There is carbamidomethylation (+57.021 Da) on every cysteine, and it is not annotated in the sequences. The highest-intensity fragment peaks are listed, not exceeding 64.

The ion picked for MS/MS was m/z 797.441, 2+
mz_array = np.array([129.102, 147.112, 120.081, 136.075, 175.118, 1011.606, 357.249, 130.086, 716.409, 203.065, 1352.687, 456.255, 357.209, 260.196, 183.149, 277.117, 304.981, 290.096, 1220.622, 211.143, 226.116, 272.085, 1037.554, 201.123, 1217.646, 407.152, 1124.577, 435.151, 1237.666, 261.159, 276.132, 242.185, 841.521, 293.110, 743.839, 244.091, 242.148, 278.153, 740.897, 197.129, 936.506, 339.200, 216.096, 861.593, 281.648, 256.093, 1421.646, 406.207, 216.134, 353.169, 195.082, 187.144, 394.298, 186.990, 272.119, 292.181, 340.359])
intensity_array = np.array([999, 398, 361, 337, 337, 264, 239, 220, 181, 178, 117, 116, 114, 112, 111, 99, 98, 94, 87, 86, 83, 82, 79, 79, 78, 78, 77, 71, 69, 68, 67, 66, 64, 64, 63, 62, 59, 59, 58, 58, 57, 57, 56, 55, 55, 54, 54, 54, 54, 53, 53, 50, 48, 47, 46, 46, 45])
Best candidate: IKDLSTVEALQNLK with a sodium ion in place of a proton (+21.982 Da); the site is not settled
Match confidence: fairly confident
Organism: Mus musculus | Precursor neutral mass: 1592.867 Da
Identified fragments: 129.102 (y1-18) | 130.086 (y1-17) | 147.112 (y1) | 242.185 (b2) | 260.196 (y2) | 339.200 (b3-18) | 357.209 (b3) | 740.897 (y13^2+) | 936.506 (y8) | 1037.554 (y9) | 1124.577 (y10) | 1220.622 (b11) | 1237.666 (y11) | 1352.687 (y12)

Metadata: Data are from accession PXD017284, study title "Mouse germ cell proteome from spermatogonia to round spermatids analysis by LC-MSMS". The biological source of the sample is Mus musculus. Sample conditions: material: male germ cells; fraction: fraction 3. For digestion, trypsin was used. Instrument: Q Exactive HF, HCD.